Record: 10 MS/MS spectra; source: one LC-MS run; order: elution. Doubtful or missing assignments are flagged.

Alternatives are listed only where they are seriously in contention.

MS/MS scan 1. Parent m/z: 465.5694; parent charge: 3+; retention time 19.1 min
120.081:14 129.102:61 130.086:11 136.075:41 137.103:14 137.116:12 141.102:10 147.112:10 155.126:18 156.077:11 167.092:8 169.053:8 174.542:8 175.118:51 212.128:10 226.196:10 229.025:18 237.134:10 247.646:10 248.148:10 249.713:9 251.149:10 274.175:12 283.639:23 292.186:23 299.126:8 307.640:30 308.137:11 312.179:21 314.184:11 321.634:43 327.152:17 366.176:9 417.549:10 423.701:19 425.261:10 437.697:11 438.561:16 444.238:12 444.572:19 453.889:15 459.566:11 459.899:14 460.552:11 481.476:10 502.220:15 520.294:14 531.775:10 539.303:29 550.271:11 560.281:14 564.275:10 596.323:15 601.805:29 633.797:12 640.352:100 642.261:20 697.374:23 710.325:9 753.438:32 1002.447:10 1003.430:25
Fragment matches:
* 175.118 = y(1)+ +R
* 312.179 = y(2)+ +H
* 425.261 = y(3)+ +L
* 539.303 = y(4)+ +N
* 640.352 = y(5)+ +T
* 753.438 = y(6)+ +L
* 531.775 = y(8)++ +DH[Carbamidomethyl]
* 560.281 = y(9)++ +G
* 633.797 = y(10)++ +M[Oxidation]
* 642.261 = b(5)+
* 321.634 = b(5)++
* 601.805 = y(10)-CH4SO++
* 444.238 = precursor-CH4SO+++
* 459.566 = precursor-H2O+++
* 459.899 = precursor-NH3+++
* 444.572 = precursor-CH4SO+++ iso1
Sequence: KM[Oxidation]GDH[Carbamidomethyl]LTNLHR (low, 55%) or KM[Oxidation]GD[Carbamidomethyl]HLTNLHR (very low, 20%)
The peaks do not settle the modification site.

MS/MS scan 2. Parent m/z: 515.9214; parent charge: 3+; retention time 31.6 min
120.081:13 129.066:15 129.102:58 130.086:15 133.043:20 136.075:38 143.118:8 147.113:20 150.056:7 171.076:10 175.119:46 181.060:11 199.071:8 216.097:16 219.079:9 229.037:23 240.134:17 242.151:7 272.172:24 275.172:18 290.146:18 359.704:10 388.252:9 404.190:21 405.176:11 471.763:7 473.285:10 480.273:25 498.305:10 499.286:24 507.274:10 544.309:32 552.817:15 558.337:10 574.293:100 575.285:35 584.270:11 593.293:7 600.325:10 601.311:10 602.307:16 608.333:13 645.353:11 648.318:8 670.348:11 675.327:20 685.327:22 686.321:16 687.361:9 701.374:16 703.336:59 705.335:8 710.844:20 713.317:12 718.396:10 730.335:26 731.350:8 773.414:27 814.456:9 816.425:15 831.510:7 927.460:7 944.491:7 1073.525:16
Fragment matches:
* 175.119 = y(1)+ +R
* 290.146 = y(2)+ +D
* 404.190 = y(3)+ +N
* 574.293 = y(5)+ +GL
* 703.336 = y(6)+ +Q[Deamidated]
* 816.425 = y(7)+ +L
* 1073.525 = y(9)+ +EQ
* 601.311 = y(10)++ +K
* 216.097 = b(2)+ +TN
* 730.335 = b(6)+
* 686.321 = b(12)++
* 685.327 = y(6)-H2O+
* 927.460 = y(8)-NH3+
* 199.071 = b(2)-NH3+
* 584.270 = b(5)-H2O+
* 499.286 = internal KEQL
Sequence: TNEKEQLQ[Deamidated]GLNDR (fairly high, 85%) or TNEKEQLQGLN[Deamidated]DR (very low, 15%)
The peaks do not settle the modification site.
Precursor mass error: -0.4 ppm
Cleavages seen: 9 of 12
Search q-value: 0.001
Source protein: Alpha-internexin (INA, Q16352)
Protein positions: 92-104

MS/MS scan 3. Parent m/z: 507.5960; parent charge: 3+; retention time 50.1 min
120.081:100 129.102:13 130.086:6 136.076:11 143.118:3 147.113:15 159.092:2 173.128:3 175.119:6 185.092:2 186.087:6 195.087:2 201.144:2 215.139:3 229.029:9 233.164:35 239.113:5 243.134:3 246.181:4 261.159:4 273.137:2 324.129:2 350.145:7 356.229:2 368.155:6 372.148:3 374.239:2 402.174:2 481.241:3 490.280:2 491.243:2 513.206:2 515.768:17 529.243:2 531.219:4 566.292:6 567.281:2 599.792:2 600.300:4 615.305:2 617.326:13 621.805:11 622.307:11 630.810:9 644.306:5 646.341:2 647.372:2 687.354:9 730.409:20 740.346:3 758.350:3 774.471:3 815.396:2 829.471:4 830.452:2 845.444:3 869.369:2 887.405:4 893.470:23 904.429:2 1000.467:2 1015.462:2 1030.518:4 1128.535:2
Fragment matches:
* 147.113 = y(1)+ +K
* 246.181 = y(2)+ +V
* 374.239 = y(3)+ +Q
* 617.326 = y(5)+ +NE
* 730.409 = y(6)+ +L
* 893.470 = y(7)+ +Y
* 515.768 = y(8)++ +H
* 566.292 = y(9)++ +T
* 630.810 = y(10)++ +E
* 687.354 = y(11)++ +I
* 261.159 = b(2)+ +FI
* 491.243 = b(4)+ +ET
* 129.102 = y(1)-H2O+
* 130.086 = y(1)-NH3+
* 356.229 = y(3)-H2O+
* 600.300 = y(5)-NH3+
* 621.805 = y(10)-H2O++
* 233.164 = a(2)+
* 215.139 = internal IE-CO
* 239.113 = internal TH
* 243.134 = internal IE
* 350.145 = internal ETH-H2O
* 368.155 = internal ETH
* 372.148 = internal NEQ
* 402.174 = internal THY
* 481.241 = internal IETH
* 531.219 = internal ETHY
* 120.081 = Imm-F
* 136.076 = Imm-Y
* 622.307 = y(10)-H2O++ iso1
Sequence: FIETHYLNEQVK (high, 99%)
Precursor mass error: -0.6 ppm
Cleavages seen: 10 of 11
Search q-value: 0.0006
Source protein: Ferritin heavy chain (FTH1, P02794)
Protein positions: 133-144

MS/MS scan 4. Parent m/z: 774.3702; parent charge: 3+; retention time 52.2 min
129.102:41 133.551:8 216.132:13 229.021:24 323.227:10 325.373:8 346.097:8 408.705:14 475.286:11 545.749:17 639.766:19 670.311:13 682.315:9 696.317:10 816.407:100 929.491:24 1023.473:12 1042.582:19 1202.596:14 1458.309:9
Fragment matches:
* 475.286 = y(4)+
* 816.407 = y(7)+ +PDE
* 408.705 = y(7)++
* 929.491 = y(8)+ +L
* 1042.582 = y(9)+ +L
* 1202.596 = y(10)+ +C[Carbamidomethyl]
* 216.132 = b(2)+ +SK
* 639.766 = b(11)++
* 696.317 = b(12)++ +L
* 1023.473 = b(18)++
* 129.102 = y(1)-H2O+
Sequence: SKDDSDKENVC[Carbamidomethyl]LLPDESIQK with an M+1 precursor (fairly high, 90%)
Cleavages seen: 7 of 19
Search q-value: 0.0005
Source protein: S phase cyclin A-associated protein in the endoplasmic reticulum (SCAPER, Q9BY12)
Protein positions: 294-313

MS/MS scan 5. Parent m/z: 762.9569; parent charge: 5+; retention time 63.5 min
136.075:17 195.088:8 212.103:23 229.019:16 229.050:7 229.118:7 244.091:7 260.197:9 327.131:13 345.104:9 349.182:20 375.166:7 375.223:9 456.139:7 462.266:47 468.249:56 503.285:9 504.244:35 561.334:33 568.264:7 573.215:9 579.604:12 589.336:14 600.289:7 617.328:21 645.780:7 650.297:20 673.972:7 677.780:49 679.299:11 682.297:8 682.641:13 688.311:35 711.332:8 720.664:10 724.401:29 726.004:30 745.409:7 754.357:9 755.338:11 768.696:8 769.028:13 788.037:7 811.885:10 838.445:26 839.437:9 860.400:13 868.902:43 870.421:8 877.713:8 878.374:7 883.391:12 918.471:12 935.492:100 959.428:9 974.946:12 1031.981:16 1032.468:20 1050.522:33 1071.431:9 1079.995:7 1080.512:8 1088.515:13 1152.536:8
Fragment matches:
* 349.182 = y(3)+ +SSR
* 462.266 = y(4)+ +L
* 561.334 = y(5)+ +V
* 724.401 = y(6)+ +Y
* 838.445 = y(7)+ +N
* 935.492 = y(8)+ +P
* 468.249 = y(8)++
* 1050.522 = y(9)+ +D
* 754.357 = y(14)++
* 195.088 = b(2)+ +HG
* 600.289 = b(5)+ +GYK[Carbamidomethyl]
* 755.338 = b(13)++
* 811.885 = b(14)++ +L
* 868.902 = b(15)++ +N
* 579.604 = b(15)+++
* 974.946 = b(17)++ +PD
* 650.297 = b(17)+++
* 688.311 = b(18)+++ +N
* 1088.515 = b(19)++ +L
* 726.004 = b(19)+++
* 1152.536 = b(20)++ +Q
* 768.696 = b(20)+++
* 883.391 = b(24)+++
* 959.428 = b(26)+++ +LD
* 918.471 = y(8)-NH3+
* 860.400 = b(15)-NH3++
* 1079.995 = b(19)-NH3++
* 212.103 = internal NP
* 229.118 = internal DL
* 327.131 = internal NPD
* 345.104 = internal GGDD
* 375.166 = internal PNY
* 136.075 = Imm-Y
* 769.028 = b(20)+++ iso1
Sequence: HGGYK[Carbamidomethyl]PSDEHKTDLNPDNLQGGDDLDPNYVLSSR (very low, 30%) or H[Carbamidomethyl]GGYKPSDEHKTDLNPDNLQGGDDLDPNYVLSSR (very low, 20%) or [Carbamidomethyl]-HGGYKPSDEHKTDLNPDNLQGGDDLDPNYVLSSR (very low, 15%)
The peaks do not settle the modification site.

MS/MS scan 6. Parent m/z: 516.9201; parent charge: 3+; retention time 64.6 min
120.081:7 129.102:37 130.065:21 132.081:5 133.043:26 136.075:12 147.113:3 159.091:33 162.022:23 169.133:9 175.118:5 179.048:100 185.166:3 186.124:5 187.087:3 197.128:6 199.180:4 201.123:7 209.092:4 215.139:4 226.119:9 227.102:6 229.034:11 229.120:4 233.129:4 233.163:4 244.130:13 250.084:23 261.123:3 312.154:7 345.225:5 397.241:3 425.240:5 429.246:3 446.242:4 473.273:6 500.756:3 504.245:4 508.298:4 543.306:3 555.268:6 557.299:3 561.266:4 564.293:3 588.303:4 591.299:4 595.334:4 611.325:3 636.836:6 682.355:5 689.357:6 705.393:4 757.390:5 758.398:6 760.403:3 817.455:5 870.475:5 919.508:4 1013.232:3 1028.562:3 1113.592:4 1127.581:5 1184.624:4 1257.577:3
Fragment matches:
* 179.048 = y(1)+ +C[Carbamidomethyl]
* 250.084 = y(2)+ +A
* 244.130 = b(2)+ +KD
* 504.245 = b(4)+ +PY
* 561.266 = b(5)+ +G
* 689.357 = b(6)+ +K
* 500.756 = b(9)++ +PVD
* 1113.592 = b(10)+ +I
* 557.299 = b(10)++
* 226.119 = b(2)-H2O+
* 227.102 = b(2)-NH3+
* 169.133 = internal PV-CO
* 186.124 = internal GK
* 197.128 = internal PV
* 201.123 = internal DI-CO
* 229.120 = internal DI
* 233.129 = internal PY-CO
* 261.123 = internal PY
* 312.154 = internal PVD
* 425.240 = internal PVDI
* 446.242 = internal PYGK
* 682.355 = internal PVDIWA
* 133.043 = Imm-C(cam)
* 136.075 = Imm-Y
* 159.091 = Imm-W
Sequence: KDPYGKPVDIWAC[Carbamidomethyl] (low, 50%) or KDPYGKPVDLWAC[Carbamidomethyl] (low, 50%)
The I/L forms fit the peaks equally well.

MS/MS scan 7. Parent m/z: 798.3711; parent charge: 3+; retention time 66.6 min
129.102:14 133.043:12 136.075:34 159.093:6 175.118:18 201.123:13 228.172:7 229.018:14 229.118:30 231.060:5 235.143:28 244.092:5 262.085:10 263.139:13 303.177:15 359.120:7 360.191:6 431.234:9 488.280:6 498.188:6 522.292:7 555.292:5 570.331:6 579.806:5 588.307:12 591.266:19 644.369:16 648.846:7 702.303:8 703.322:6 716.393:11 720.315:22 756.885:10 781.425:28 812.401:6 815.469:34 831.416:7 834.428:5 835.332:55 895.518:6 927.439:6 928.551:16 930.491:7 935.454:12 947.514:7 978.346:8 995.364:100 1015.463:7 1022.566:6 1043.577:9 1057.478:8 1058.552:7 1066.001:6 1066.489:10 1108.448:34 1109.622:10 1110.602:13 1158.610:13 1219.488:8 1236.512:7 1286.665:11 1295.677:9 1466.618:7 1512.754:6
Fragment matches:
* 175.118 = y(1)+ +R
* 644.369 = y(5)+
* 781.425 = y(6)+ +H
* 1022.566 = y(8)+ +QI
* 1295.677 = y(10)+ +WS
* 263.139 = b(2)+ +VY
* 235.143 = a(2)+
* 133.043 = Imm-C(cam)
* 136.075 = Imm-Y
* 159.093 = Imm-W
Sequence: VYTC[Carbamidomethyl]NNESEWSQIHENIIR with an M+1 precursor (fairly high, 85%)
Cleavages seen: 6 of 18
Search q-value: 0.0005
Source protein: Dedicator of cytokinesis protein 3 (DOCK3, Q8IZD9)
Protein positions: 344-362

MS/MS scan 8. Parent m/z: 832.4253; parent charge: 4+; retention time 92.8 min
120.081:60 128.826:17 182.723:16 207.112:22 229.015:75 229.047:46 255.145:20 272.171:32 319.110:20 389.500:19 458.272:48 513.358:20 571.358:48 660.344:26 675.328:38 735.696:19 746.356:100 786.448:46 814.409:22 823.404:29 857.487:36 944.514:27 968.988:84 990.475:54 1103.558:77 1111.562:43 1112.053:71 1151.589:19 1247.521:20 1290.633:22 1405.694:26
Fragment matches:
* 272.171 = y(2)+ +PR
* 458.272 = y(4)+ +SV
* 571.358 = y(5)+ +L
* 786.448 = y(7)+ +NT
* 857.487 = y(8)+ +A
* 944.514 = y(9)+ +S
* 1405.694 = y(13)+
* 968.988 = y(18)++
* 1111.562 = y(21)++ +PST
* 675.328 = b(6)+
* 746.356 = b(7)+ +A
* 990.475 = b(9)+ +PF
* 1103.558 = b(10)+ +L
* 823.404 = b(23)+++
* 255.145 = y(2)-NH3+
* 207.112 = a(2)+
* 120.081 = Imm-F
Sequence: SFFVGHAPFLPSTPPVHTEANFSANTLSVPR with an M+2 precursor (fairly high, 90%)
Cleavages seen: 12 of 30
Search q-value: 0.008
Source protein: Kinase suppressor of Ras 2 (KSR2, Q6VAB6)
Protein positions: 367-397

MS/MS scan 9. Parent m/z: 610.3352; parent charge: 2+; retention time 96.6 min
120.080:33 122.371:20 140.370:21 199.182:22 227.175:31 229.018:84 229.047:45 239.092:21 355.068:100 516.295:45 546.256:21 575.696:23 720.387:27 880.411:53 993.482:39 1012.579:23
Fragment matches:
* 516.295 = y(4)+
* 720.387 = y(6)+ +GF
* 880.411 = y(7)+ +C[Carbamidomethyl]
* 993.482 = y(8)+ +L
* 227.175 = b(2)+ +IL
* 199.182 = a(2)+
* 120.080 = Imm-F
Sequence: ILLC[Carbamidomethyl]GFPPFR (fairly high, 90%)
Precursor mass error: -2.0 ppm
Cleavages seen: 4 of 9
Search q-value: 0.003

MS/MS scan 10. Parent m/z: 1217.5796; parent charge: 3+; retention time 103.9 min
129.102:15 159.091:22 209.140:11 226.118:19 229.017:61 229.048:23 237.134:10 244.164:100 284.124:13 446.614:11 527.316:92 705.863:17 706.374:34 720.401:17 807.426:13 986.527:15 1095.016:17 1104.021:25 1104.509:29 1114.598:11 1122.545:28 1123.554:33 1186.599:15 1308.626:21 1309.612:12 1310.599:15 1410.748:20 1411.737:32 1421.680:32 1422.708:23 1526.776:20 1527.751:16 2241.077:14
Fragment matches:
* 244.164 = y(2)+ +PK
* 527.316 = y(5)+ +PSV
* 986.527 = y(10)+
* 1114.598 = y(11)+ +Q
* 1410.748 = y(14)+ +PQA
* 705.863 = y(14)++
* 237.134 = b(2)+ +HV
* 720.401 = b(6)+
* 807.426 = b(7)+ +S
* 1122.545 = b(10)+ +AED
* 1308.626 = b(11)+ +W
* 1421.680 = b(12)+ +L
* 129.102 = y(1)-H2O+
* 209.140 = a(2)+
* 226.118 = internal PQ
* 284.124 = internal ADP
* 159.091 = Imm-W
* 1123.554 = b(10)+ iso1
Sequence: HVIQIESAEDWLSEEATDADPQAQGAMSLPSVPK with an M+1 precursor (fairly high, 90%)
Cleavages seen: 11 of 33
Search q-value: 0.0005
Source protein: C2 calcium-dependent domain-containing protein 4C (C2CD4C, Q8TF44)
Protein positions: 110-143

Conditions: Material from Homo sapiens was analysed. 1% sarkosyl extraction of frontal cortex, 100,000g pellet, trypsin or Lys-N digestion, stable isotope labelled standards, label-free LC-MS/MS on Orbitrap. Recorded for this sample: material: frontal cortex; clinical group: Alzheimer's disease. Protease used: trypsin. Data were collected with HCD fragmentation on Orbitrap Eclipse.